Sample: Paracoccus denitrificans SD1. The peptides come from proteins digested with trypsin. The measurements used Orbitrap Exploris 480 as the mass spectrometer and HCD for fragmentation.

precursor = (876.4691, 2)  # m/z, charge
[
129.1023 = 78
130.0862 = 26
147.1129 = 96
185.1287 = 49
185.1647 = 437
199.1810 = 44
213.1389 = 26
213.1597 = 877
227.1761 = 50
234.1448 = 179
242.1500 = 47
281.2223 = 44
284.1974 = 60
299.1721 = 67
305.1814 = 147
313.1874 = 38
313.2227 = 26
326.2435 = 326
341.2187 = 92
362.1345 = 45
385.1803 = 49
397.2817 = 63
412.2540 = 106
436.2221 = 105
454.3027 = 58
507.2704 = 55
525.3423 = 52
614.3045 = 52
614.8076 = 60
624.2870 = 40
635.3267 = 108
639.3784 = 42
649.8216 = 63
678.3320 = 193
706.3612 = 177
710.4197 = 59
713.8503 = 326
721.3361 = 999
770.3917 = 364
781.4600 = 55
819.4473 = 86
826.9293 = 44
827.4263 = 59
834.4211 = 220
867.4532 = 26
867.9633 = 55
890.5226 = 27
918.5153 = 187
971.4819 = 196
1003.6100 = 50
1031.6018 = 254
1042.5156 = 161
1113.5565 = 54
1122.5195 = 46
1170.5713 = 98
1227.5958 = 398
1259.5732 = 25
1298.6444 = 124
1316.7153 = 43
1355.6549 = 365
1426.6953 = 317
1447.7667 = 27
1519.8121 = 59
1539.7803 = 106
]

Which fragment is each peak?
  147.1129 y1
  234.1448 y2
  305.1814 y3
  436.2221 y4
  624.2870 y6
  721.3361 y7
  834.4211 y8
  971.4819 y9
  1042.5156 y10
  1113.5565 y11
  1170.5713 y12
  1227.5958 y13
  614.3045 y13++
  1298.6444 y14
  649.8216 y14++
  1355.6549 y15
  678.3320 y15++
  1426.6953 y16
  713.8503 y16++
  1539.7803 y17
  770.3917 y17++
  826.9293 y18++
  213.1597 b2
  326.2435 b3
  397.2817 b4
  454.3027 b5
  525.3423 b6
  639.3784 b8
  710.4197 b9
  781.4600 b10
  918.5153 b11
  1031.6018 b12
  1316.7153 b15
  1447.7667 b16
  129.1023 y1-H2O
  130.0862 y1-NH3
  185.1647 a2
  890.5226 a11
  1003.6100 a12
  867.9633 precursor-NH3++
  185.1287 int(IA)
  199.1810 int(II-CO)
  227.1761 int(II)
  242.1500 int(IAG)
  313.1874 int(IAGA)
  614.8076 y13++ isotope
  827.4263 y18++ isotope

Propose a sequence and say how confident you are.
{"VIIAGAGGAAHLPGMMASK": 0.99}

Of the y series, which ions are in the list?
y1, y2, y3, y4, y6, y7, y8, y9, y10, y11, y12, y13, y14, y15, y16, y17 and y18.

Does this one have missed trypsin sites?
None.